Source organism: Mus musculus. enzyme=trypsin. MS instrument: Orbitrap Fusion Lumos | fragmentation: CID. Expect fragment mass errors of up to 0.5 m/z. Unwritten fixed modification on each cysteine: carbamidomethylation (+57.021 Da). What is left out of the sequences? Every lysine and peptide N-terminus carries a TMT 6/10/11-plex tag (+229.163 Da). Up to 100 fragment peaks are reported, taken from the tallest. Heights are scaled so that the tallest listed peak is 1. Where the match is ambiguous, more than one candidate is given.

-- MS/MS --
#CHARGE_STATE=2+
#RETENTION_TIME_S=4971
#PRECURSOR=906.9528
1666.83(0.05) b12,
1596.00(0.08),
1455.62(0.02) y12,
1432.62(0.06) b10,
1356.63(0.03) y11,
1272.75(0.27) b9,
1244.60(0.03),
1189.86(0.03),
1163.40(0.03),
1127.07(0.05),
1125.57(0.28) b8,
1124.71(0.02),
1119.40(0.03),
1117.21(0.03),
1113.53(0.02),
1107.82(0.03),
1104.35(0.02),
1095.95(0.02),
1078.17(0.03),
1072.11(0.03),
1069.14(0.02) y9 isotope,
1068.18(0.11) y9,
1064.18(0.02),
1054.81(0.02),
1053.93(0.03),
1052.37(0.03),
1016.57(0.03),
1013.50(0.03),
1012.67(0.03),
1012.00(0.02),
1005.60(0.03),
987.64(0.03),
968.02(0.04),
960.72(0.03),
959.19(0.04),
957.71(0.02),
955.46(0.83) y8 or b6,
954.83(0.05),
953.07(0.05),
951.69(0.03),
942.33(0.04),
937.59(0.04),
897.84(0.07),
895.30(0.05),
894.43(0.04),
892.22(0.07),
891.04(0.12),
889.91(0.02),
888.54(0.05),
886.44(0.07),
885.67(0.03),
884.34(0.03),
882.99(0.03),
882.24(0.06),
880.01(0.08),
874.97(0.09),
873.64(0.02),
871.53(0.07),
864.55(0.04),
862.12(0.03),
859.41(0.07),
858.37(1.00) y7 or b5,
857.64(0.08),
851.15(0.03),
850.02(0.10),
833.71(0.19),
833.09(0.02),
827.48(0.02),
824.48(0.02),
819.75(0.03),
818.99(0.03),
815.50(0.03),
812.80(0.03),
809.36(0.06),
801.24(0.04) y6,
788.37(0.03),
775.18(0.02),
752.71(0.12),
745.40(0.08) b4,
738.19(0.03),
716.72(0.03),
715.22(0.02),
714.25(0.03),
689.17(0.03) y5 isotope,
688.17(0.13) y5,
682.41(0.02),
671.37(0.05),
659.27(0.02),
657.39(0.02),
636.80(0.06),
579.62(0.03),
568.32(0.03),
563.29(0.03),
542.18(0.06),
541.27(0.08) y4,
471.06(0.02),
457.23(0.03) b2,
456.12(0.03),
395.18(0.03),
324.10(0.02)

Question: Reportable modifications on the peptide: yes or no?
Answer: None.

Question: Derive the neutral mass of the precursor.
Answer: With 1.00728 as the proton mass, (m/z − 1.00728) × 2 = 1811.891 Da.

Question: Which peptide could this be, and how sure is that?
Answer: QVCQLPGLFCYAQ (confidence 99%)

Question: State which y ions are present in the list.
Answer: y4, y5, y6, y9, y11 and y12.

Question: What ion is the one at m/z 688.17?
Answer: At m/z 688.17 the ion is y5, which denotes the last 5 residues (FCYAQ), charge 1+.

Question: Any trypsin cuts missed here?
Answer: Zero.

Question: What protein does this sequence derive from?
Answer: Mitochondrial carrier homolog 2 (Mtch2, Q791V5), residues 47 to 59.